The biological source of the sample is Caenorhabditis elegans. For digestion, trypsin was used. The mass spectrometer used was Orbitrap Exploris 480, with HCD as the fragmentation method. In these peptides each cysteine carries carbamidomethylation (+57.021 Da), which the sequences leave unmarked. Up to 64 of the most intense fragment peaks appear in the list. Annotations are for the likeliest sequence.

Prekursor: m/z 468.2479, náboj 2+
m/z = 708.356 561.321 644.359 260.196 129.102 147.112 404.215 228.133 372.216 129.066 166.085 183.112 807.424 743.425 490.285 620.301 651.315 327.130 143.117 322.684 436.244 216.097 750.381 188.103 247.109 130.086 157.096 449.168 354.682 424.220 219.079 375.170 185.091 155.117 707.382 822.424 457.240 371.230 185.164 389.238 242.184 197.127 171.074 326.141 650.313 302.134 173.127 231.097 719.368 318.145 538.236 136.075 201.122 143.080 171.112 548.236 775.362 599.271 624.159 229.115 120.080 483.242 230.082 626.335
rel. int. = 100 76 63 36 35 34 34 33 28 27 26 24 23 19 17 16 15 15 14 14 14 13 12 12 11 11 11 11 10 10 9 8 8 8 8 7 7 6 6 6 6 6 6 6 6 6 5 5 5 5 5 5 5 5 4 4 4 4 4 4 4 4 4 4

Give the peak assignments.
147.112 (y1) | 260.196 (y2) | 389.238 (y3) | 490.285 (y4) | 561.321 (y5) | 708.356 (y6) | 354.682 (y6 2+) | 807.424 (y7) | 404.215 (y7 2+) | 129.066 (b2) | 228.133 (b3) | 375.170 (b4) | 129.102 (y1-H2O) | 130.086 (y1-NH3) | 242.184 (y2-H2O) | 371.230 (y3-H2O) | 644.359 (y6-CH4SO) | 322.684 (y6-CH4SO 2+) | 743.425 (y7-CH4SO) | 372.216 (y7-CH4SO 2+) | 436.244 (precursor-CH4SO 2+) | 143.117 (internal AV-CO) | 171.112 (internal AV) | 219.079 (internal M[+15.9949]A) | 231.097 (internal TE) | 247.109 (internal VM[+15.9949]) | 302.134 (internal ATE) | 318.145 (internal AVM[+15.9949]) | 449.168 (internal M[+15.9949]ATE)

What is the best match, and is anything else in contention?
#1 GAVM[+15.9949]ATEIK - confident, 99%

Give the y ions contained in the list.
y1, y2, y3, y4, y5, y6 and y7.